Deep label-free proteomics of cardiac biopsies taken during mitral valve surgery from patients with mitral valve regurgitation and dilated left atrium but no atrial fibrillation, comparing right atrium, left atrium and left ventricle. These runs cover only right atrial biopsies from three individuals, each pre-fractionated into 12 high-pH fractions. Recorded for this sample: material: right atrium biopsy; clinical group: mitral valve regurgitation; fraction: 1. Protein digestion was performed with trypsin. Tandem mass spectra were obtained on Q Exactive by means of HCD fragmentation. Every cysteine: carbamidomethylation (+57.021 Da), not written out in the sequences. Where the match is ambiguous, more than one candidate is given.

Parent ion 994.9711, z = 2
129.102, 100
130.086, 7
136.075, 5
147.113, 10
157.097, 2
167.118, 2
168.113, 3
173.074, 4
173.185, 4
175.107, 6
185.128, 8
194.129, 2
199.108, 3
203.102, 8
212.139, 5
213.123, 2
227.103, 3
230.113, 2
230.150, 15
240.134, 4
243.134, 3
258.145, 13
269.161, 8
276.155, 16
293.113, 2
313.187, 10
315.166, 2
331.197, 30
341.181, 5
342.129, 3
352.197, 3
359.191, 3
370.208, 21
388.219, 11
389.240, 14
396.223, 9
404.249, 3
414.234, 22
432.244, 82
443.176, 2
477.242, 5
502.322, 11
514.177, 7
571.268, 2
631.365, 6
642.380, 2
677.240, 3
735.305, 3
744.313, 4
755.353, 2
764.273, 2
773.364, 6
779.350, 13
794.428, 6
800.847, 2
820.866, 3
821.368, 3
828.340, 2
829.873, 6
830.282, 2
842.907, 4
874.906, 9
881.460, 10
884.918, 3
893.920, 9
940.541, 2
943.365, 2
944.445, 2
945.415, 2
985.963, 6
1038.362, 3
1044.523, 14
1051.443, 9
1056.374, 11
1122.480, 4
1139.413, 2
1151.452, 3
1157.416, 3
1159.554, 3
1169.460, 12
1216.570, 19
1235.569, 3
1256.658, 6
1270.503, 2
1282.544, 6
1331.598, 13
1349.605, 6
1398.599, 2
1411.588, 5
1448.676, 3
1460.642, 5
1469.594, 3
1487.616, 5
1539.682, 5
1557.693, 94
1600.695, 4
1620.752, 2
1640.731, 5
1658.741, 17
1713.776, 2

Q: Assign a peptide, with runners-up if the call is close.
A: TTKTPEDGDYSYEIIEK [99%]

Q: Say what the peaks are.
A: 147.11 y(1)+ +K | 276.16 y(2)+ +E | 389.24 y(3)+ +I | 502.32 y(4)+ +I | 631.37 y(5)+ +E | 794.43 y(6)+ +Y | 881.46 y(7)+ +S | 1044.52 y(8)+ +Y | 1159.55 y(9)+ +D | 1216.57 y(10)+ +G | 1331.60 y(11)+ +D | 1460.64 y(12)+ +E | 1557.69 y(13)+ +P | 779.35 y(13)++ | 1658.74 y(14)+ +T | 829.87 y(14)++ | 893.92 y(15)++ +K | 944.45 y(16)++ +T | 203.10 b(2)+ +TT | 331.20 b(3)+ +K | 432.24 b(4)+ +T | 773.36 b(7)+ +PED | 945.42 b(9)+ +GD | 1487.62 b(13)+ | 744.31 b(13)++ | 1600.70 b(14)+ +I | 800.85 b(14)++ | 1713.78 b(15)+ +I | 129.10 y(1)-H2O+ | 130.09 y(1)-NH3+ | 258.15 y(2)-H2O+ | 571.27 y(9)-H2O++ | 1539.68 y(13)-H2O+ | 1640.73 y(14)-H2O+ | 820.87 y(14)-H2O++ | 821.37 y(14)-NH3++ | 884.92 y(15)-H2O++ | 313.19 b(3)-H2O+ | 414.23 b(4)-H2O+ | 755.35 b(7)-H2O+ | 1469.59 b(13)-H2O+ | 735.31 b(13)-H2O++ | 175.11 a(2)+ | 404.25 a(4)+ | 985.96 precursor-H2O++ | 199.11 TP internal | 212.14 TK-H2O internal | 227.10 PE internal | 230.15 TK internal | 243.13 EI internal | 293.11 YE internal | 342.13 PED internal | 443.18 TPED internal | 514.18 PEDGD internal | 677.24 PEDGDY internal | 136.08 imm Y

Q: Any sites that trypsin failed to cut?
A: 1 (after K3).